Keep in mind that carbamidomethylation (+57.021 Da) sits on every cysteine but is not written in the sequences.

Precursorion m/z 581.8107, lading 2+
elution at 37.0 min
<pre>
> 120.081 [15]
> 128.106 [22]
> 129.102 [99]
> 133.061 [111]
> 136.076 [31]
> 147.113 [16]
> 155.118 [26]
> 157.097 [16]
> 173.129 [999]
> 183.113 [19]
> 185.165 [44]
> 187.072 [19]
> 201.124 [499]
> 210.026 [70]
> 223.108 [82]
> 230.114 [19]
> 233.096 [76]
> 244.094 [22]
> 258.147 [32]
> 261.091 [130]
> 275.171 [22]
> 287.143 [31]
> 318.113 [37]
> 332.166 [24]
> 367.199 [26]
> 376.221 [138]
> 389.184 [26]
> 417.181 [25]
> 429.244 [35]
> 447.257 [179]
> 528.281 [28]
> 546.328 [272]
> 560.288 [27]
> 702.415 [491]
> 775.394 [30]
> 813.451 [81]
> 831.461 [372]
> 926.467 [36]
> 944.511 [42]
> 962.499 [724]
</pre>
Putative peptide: TVMEGVVATQK
Est. probability: 0.99
Elemental formula: C49H87N13O17S | Theoretical neutral mass: 1161.6064 Da | Precursor mass error: +0.4 ppm | Measured neutral mass: 1161.607 Da
Annotated peaks:
mz,ion
173.129,a2
962.499,y9
201.124,b2
702.415,y7
831.461,y8
546.328,y5
447.257,y4
376.221,y3
261.091,internal ME
129.102,y1-H2O
813.451,y8-H2O
233.096,internal ME-CO
318.113,internal MEG
429.244,y4-H2O
258.147,y2-NH3
417.181,internal VMEG
332.166,b3
275.171,y2
183.113,b2-H2O
187.072,internal EG
230.114,internal TQ
157.097,internal GV
147.113,y1

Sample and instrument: The proteins underwent trypsin digestion. For these measurements the instrument was Q Exactive and fragmentation was done by HCD.